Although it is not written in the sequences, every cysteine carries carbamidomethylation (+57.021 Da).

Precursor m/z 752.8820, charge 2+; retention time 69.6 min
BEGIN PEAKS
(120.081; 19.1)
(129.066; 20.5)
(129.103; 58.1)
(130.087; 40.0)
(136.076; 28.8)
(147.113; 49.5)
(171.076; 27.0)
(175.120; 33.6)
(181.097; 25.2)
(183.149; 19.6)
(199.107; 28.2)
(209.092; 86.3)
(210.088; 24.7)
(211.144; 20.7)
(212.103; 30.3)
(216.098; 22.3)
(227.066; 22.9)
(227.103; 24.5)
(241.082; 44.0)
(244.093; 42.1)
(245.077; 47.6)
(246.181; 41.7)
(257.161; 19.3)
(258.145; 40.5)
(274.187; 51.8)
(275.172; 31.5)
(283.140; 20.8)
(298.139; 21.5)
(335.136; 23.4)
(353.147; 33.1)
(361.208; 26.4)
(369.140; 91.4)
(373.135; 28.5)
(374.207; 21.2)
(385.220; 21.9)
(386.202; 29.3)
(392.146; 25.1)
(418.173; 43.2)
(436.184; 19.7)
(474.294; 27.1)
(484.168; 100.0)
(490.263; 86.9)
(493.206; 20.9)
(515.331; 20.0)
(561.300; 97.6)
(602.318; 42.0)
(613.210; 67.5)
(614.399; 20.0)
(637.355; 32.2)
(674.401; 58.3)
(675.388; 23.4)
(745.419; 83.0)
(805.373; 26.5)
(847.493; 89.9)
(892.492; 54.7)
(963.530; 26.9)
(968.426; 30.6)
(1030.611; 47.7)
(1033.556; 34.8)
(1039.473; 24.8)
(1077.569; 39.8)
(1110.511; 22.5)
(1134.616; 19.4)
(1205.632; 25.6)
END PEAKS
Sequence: EPGSTGEPLYLDVK [0.99]
Mods: none
Theoretical neutral mass: 1503.7457 Da
Error: +2.5 ppm
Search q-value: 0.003
Precursor neutral mass: 1503.749 Da
Assignments: 147.113 y(1); 246.181 y(2); 361.208 y(3); 474.294 y(4); 637.355 y(5); 847.493 y(7); 1033.556 y(9); 227.103 b(2); 129.103 y(1)-H2O; 130.087 y(1)-NH3; 602.318 y(11)-H2O²⁺; 209.092 b(2)-H2O; 353.147 b(4)-H2O; 199.107 a(2); 374.207 internal PLY; 136.076 imm. Y

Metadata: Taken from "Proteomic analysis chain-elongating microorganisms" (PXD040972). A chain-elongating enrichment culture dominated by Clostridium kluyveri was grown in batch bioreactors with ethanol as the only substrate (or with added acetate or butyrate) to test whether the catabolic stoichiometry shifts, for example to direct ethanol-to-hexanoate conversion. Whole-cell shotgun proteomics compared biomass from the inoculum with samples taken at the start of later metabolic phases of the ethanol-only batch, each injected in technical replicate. Sample details: organism: Clostridium kluyveri-dominated enrichment culture; material: cell pellet; medium: mineral medium. The proteins were cleaved with trypsin. Precursors were fragmented using HCD; instrument: Q Exactive.